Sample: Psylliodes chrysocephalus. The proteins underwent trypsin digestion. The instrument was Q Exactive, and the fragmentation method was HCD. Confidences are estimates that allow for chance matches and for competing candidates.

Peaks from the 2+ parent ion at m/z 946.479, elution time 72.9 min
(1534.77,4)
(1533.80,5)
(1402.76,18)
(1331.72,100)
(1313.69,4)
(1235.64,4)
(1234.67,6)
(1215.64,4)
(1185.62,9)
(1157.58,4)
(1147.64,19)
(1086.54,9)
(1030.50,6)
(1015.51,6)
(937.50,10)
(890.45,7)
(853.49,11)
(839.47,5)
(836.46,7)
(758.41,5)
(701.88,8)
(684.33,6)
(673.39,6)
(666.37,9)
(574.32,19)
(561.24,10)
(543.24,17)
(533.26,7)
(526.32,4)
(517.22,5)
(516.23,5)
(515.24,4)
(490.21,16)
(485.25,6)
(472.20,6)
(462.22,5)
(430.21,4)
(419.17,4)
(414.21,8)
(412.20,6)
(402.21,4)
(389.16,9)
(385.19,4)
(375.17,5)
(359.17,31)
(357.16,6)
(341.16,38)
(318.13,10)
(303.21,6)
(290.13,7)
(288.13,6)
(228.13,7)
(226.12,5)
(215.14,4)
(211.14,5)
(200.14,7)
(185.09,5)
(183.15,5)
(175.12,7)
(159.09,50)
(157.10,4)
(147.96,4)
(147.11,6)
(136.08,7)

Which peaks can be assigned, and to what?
{"Y immonium": 136.08, "y1": 147.11, "internal PS-CO": 157.10, "W immonium": 159.09, "internal PL-CO": 183.15, "internal PS": 185.09, "internal VQ-CO": 200.14, "internal PL": 211.14, "internal LT": 215.14, "internal VQ": 228.13, "internal WM-CO": 290.13, "internal WM": 318.13, "b3-H2O": 341.16, "b3": 359.17, "internal WMA": 389.16, "internal TWM": 419.17, "a4": 462.22, "b4-H2O": 472.20, "b4": 490.21, "a5": 533.26, "b5-H2O": 543.24, "b5": 561.24, "y5": 574.32, "y12 2+": 666.37, "y6": 673.39, "y13 2+": 701.88, "y14-H2O 2+": 758.41, "y7": 836.46, "y8": 937.50, "y10": 1147.64, "y11": 1234.67, "y12": 1331.72, "y13": 1402.76, "y14": 1533.80}

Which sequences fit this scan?
ATWMAPSPLTYVQEAVK 0.90